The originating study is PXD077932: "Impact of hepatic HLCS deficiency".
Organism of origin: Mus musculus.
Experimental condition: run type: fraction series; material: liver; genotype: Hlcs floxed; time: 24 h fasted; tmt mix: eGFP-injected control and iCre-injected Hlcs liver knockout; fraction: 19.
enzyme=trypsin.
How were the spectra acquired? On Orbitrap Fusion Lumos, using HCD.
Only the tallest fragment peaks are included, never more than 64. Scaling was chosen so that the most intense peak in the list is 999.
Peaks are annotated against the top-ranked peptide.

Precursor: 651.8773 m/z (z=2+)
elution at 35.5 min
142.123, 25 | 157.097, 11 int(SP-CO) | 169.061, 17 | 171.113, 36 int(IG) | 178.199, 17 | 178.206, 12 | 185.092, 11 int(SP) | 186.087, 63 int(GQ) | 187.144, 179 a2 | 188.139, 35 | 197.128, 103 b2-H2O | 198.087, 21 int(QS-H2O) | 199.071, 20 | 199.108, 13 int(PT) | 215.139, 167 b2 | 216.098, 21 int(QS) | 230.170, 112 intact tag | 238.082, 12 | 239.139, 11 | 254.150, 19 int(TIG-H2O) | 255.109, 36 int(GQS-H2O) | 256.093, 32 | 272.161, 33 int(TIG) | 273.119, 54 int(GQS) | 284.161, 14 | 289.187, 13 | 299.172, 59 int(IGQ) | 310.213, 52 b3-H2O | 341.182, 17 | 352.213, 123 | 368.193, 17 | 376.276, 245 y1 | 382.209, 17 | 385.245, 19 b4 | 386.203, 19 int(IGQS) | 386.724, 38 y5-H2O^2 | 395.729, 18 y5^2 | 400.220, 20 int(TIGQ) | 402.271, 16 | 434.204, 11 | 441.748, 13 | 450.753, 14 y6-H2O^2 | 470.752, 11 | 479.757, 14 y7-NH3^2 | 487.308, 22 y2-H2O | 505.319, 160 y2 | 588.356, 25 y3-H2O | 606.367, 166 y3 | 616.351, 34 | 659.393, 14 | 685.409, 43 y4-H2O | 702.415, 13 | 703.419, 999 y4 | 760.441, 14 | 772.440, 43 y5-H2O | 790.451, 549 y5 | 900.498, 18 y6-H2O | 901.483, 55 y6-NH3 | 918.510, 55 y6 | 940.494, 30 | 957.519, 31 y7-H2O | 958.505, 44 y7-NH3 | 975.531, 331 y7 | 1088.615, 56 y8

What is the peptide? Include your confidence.
ITIGQSPTEK(tmt)
Confidence: 99%